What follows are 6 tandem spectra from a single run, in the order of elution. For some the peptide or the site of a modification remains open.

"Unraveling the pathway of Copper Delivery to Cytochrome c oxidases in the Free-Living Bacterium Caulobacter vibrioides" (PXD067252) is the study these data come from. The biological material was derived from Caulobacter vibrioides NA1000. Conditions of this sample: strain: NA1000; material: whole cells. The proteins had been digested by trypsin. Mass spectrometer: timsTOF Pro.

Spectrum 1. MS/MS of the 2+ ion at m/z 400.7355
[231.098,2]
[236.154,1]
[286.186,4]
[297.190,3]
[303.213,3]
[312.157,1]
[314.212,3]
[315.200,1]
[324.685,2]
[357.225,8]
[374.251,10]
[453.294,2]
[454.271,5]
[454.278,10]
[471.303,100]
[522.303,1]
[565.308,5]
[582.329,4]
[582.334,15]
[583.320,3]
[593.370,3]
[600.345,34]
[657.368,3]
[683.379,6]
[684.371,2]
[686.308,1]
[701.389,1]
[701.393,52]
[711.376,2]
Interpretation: VTEPAKR
How sure: 99%
Calculated mass: 799.4552 Da
Precursor error: +1.6 ppm
Ion assignments: 231.098 [internal TE] | 236.154 [y4(2+)] | 286.186 [y2-NH3] | 297.190 [internal PAK] | 303.213 [y2] | 312.157 [b3-H2O] | 357.225 [y3-NH3] | 374.251 [y3] | 453.294 [y4-H2O] | 454.278 [y4-NH3] | 471.303 [y4] | 582.334 [y5-H2O] | 583.320 [y5-NH3] | 600.345 [y5] | 683.379 [y6-H2O] | 684.371 [y6-NH3] | 701.393 [y6]

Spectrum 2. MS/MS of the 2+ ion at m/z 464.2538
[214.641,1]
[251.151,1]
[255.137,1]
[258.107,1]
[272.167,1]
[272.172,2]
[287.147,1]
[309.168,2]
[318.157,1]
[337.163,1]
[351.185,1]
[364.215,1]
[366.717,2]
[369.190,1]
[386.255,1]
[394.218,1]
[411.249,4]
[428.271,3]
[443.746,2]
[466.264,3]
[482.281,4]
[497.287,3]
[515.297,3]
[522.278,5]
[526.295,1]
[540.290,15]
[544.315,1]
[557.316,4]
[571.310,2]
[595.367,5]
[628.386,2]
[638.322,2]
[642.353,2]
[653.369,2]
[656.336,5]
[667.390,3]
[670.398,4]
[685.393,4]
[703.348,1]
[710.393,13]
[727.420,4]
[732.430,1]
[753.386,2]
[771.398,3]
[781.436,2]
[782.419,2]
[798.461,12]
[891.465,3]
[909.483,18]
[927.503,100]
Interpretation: EAGIERPR
How sure: 99%
Calculated mass: 926.4934 Da
Precursor error: -0.4 ppm
Ion assignments: 258.107 [b3] | 272.172 [y2] | 364.215 [y6(2+)] | 411.249 [y3-NH3] | 428.271 [y3] | 540.290 [y4-NH3] | 557.316 [y4] | 638.322 [b6-H2O] | 653.369 [y5-NH3] | 656.336 [b6] | 670.398 [y5] | 710.393 [y6-NH3] | 727.420 [y6] | 753.386 [b7] | 781.436 [y7-NH3] | 798.461 [y7] | 927.503 [precursor]

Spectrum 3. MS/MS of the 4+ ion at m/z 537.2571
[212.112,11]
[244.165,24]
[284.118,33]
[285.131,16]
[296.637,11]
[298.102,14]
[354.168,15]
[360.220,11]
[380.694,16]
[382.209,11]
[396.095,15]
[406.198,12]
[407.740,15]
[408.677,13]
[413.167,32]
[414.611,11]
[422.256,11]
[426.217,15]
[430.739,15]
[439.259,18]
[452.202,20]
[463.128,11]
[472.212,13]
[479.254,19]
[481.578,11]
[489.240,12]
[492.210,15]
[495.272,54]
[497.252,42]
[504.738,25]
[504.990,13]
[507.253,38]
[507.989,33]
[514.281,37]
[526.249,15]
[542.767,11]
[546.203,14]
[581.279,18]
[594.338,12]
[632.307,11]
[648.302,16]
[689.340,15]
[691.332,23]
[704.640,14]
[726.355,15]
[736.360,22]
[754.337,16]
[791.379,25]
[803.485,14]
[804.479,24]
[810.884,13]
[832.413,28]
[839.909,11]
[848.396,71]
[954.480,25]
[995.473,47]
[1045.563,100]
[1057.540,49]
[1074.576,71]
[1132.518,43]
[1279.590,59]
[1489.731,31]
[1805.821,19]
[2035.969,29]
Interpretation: LPEGEMPLFHFGFHTSGSR
How sure: 99%
Calculated mass: 2145.0102 Da
Precursor error: -5.1 ppm
Ion assignments: 406.198 [y4] | 413.167 [internal PEGE] | 489.240 [y5-H2O] | 495.272 [internal PLFH] | 497.252 [y13(3+)] | 507.253 [y5] | 526.249 [b5] | 736.360 [y13-H2O(2+)] | 754.337 [b7] | 791.379 [y7] | 810.884 [y14(2+)] | 848.396 [y8] | 995.473 [y9] | 1132.518 [y10] | 1279.590 [y11] | 1489.731 [y13]

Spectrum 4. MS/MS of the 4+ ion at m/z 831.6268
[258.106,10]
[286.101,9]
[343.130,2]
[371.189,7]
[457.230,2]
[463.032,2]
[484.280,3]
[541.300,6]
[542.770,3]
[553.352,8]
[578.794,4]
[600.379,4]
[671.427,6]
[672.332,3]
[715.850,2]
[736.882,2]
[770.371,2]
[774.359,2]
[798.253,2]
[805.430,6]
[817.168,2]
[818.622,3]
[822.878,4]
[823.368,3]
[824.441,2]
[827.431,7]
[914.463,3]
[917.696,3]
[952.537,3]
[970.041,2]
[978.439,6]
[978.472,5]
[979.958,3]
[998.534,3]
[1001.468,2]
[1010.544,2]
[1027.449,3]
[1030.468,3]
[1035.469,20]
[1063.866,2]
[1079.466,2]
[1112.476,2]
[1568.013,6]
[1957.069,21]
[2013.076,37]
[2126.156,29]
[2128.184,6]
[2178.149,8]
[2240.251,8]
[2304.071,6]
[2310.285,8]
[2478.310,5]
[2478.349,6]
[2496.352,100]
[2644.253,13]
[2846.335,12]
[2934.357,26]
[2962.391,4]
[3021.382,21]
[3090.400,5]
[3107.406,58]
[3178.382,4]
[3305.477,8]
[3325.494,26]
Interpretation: DTSSSSDLIDHHAPEDVSFEAMFDHVHAVK
How sure: 60%
Ion assignments: 286.101 [b3-H2O] | 457.230 [internal DLID] | 553.352 [y5] | 715.850 [y12(2+)] | 805.430 [y7] | 978.439 [y26(3+)] | 2644.253 [y23] | 2846.335 [y25] | 3090.400 [y28-NH3] | 3107.406 [y28]

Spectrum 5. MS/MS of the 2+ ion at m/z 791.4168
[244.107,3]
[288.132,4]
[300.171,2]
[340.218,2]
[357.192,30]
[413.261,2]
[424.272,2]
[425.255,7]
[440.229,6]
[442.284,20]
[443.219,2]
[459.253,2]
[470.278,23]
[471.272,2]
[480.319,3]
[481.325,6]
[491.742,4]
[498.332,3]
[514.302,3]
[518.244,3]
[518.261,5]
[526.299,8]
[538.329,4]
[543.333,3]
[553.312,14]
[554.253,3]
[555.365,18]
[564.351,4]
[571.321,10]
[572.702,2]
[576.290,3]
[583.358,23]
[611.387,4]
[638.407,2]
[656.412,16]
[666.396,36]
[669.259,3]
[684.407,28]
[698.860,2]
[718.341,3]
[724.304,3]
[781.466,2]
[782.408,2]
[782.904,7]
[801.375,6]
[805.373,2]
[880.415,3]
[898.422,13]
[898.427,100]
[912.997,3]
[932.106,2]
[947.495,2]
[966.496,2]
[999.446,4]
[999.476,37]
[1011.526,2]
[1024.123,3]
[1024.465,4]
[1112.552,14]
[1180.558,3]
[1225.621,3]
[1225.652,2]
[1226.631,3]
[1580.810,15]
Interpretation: LGWLLTPPGEDLDR
How sure: 90%
Calculated mass: 1580.8199 Da
Precursor error: -0.5 ppm
Ion assignments: 244.107 [internal GW] | 300.171 [internal WL] | 357.192 [b3] | 442.284 [a4] | 470.278 [b4] | 514.302 [internal WLLT] | 518.261 [y4] | 555.365 [a5] | 583.358 [b5] | 656.412 [a6] | 666.396 [b6-H2O] | 684.407 [b6] | 781.466 [b7] | 782.408 [precursor-H2O(2+)] | 782.904 [precursor-NH3(2+)] | 801.375 [y7] | 880.415 [y8-H2O] | 898.427 [y8] | 999.476 [y9] | 1112.552 [y10] | 1225.652 [y11]

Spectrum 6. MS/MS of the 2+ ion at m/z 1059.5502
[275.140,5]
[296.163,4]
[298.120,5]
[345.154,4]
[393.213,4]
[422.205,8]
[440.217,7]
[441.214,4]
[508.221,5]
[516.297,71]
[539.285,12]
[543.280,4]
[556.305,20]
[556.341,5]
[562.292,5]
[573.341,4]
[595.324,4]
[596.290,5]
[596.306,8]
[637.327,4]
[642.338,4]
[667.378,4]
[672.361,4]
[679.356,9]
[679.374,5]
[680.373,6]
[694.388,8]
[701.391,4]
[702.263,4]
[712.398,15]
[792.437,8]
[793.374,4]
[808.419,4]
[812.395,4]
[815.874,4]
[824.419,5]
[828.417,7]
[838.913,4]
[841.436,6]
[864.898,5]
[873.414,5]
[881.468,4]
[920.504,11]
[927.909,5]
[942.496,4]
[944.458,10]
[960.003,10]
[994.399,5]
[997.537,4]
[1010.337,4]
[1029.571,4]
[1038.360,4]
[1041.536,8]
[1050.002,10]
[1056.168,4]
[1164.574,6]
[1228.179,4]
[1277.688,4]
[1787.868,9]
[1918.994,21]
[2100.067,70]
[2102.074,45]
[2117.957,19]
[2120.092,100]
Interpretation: QALSGVGVEIDEGALYPMLR
How sure: 90%
Calculated mass: 2117.0827 Da
Precursor error: +1.5 ppm
Ion assignments: 296.163 [b3-NH3] | 440.217 [b5-NH3] | 516.297 [y4] | 539.285 [b6-NH3] | 556.305 [b6] | 595.324 [b7-H2O] | 596.306 [b7-NH3] | 679.356 [y5] | 694.388 [b8-H2O] | 712.398 [b8] | 792.437 [y6] | 824.419 [b9-NH3] | 841.436 [b9] | 920.504 [y8] | 960.003 [y18(2+)] | 1164.574 [y10] | 1787.868 [y17-H2O] | 1918.994 [y18]